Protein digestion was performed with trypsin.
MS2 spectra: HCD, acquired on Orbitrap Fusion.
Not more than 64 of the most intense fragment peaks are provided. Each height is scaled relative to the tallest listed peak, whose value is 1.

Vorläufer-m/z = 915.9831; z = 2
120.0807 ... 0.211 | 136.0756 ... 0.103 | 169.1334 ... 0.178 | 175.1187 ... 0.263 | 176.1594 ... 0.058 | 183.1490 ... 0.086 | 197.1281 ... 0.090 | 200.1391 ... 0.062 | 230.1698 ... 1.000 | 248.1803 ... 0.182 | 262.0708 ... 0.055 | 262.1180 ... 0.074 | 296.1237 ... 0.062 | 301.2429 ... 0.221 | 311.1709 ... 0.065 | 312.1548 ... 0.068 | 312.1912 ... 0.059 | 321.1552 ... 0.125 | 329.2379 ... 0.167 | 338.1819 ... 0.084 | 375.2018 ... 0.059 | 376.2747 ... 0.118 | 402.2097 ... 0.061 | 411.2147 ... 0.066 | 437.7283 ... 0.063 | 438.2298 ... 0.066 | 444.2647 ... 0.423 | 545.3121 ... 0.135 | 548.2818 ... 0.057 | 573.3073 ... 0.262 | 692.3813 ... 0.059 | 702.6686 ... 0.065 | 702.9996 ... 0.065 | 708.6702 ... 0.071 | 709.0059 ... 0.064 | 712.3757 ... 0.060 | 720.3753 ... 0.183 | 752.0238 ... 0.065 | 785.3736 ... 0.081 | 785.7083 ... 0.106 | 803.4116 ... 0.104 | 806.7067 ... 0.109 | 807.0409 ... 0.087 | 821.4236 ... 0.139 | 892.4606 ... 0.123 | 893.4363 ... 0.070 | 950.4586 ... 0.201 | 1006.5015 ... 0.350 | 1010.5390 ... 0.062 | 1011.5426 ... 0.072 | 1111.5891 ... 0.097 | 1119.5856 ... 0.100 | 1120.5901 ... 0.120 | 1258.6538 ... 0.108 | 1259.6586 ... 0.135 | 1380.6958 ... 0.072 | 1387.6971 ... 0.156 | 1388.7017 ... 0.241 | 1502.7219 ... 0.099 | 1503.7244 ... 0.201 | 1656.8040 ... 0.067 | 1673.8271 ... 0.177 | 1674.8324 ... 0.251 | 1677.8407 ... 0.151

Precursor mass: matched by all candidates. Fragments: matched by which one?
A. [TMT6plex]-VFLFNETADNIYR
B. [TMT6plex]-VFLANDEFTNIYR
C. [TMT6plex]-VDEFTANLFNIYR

C - [TMT6plex]-VDEFTANLFNIYR. Matched b and y ions stand at 5 for A, 5 for B and 17 for C.

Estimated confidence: high
Assigned peaks:
- 120.0807: imm(F)
- 136.0756: imm(Y)
- 175.1187: y1
- 230.1698: cleaved tag
- 262.1180: internal FN
- 301.2429: a1
- 321.1552: y2-NH3
- 329.2379: b1
- 338.1819: y2
- 375.2018: internal NLF
- 444.2647: b2
- 545.3121: a3
- 548.2818: y4-NH3
- 573.3073: b3
- 692.3813: a4
- 712.3757: y5
- 720.3753: b4
- 803.4116: b5-H2O
- 821.4236: b5
- 892.4606: b6
- 1006.5015: b7
- 1010.5390: y8
- 1011.5426: y8 13C
- 1111.5891: y9
- 1119.5856: b8
- 1120.5901: b8 13C
- 1258.6538: y10
- 1259.6586: y10 13C
- 1380.6958: b10
- 1387.6971: y11
- 1388.7017: y11 13C
- 1502.7219: y12